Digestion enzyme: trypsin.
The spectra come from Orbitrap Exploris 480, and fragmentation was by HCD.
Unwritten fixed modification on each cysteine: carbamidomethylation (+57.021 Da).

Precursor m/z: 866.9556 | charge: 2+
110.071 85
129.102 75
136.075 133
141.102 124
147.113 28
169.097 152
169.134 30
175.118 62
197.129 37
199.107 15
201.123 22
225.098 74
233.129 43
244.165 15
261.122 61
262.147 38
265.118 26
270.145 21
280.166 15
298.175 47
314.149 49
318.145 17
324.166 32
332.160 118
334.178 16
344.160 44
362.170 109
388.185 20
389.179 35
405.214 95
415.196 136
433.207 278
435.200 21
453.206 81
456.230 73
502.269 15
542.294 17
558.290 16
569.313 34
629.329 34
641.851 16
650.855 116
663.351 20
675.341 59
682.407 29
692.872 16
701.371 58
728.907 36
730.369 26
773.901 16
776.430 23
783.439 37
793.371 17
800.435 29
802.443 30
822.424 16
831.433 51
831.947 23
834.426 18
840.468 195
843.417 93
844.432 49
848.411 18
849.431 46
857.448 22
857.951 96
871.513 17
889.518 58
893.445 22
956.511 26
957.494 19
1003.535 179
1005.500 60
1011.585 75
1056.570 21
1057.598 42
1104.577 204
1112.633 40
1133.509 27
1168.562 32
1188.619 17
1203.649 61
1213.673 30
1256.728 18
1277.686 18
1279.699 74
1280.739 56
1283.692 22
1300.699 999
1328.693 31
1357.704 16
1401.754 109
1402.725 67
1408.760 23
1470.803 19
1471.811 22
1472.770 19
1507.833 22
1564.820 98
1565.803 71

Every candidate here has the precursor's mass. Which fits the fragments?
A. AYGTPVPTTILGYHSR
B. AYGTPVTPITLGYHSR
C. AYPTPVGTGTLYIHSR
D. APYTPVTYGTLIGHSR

D
Matches among the b and y ions: 3 for A, 3 for B, 13 for C and 24 for D.

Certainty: confident, 99%
Annotated peaks:
* 1300.699 = y12
* 433.207 = b4
* 1104.577 = y10
* 840.468 = y8
* 1003.535 = y9
* 169.097 = b2
* 415.196 = b4-H2O
* 136.075 = immonium Y
* 141.102 = a2
* 332.160 = b3
* 650.855 = y12(2+)
* 1401.754 = y13
* 362.170 = internal-PYT
* 1564.820 = y14
* 857.951 = precursor-H2O(2+)
* 405.214 = a4
* 110.071 = immonium H
* 225.098 = internal-HS
* 456.230 = y4
* 175.118 = y1
* 261.122 = internal-PY
* 1203.649 = y11
* 701.371 = y13(2+)
* 831.433 = y15(2+)
* 314.149 = b3-H2O
* 298.175 = internal-TPV
* 344.160 = internal-PYT-H2O
* 233.129 = internal-PY-CO
* 262.147 = y2
* 197.129 = internal-PV
* 783.439 = y7
* 629.329 = b6
* 569.313 = y5
* 169.134 = internal-PV-CO
* 682.407 = y6
* 730.369 = b7
* 265.118 = internal-YT
* 1283.692 = y12-NH3
* 201.123 = internal-VT
* 893.445 = b8
* 1277.686 = b12
* 558.290 = internal-PYTPV
* 641.851 = y12-H2O(2+)
* 773.901 = y14-H2O(2+)
* 822.424 = y15-H2O(2+)
* 692.872 = y13-NH3(2+)
* 199.107 = internal-TP
* 502.269 = y9(2+)
* 280.166 = internal-TPV-H2O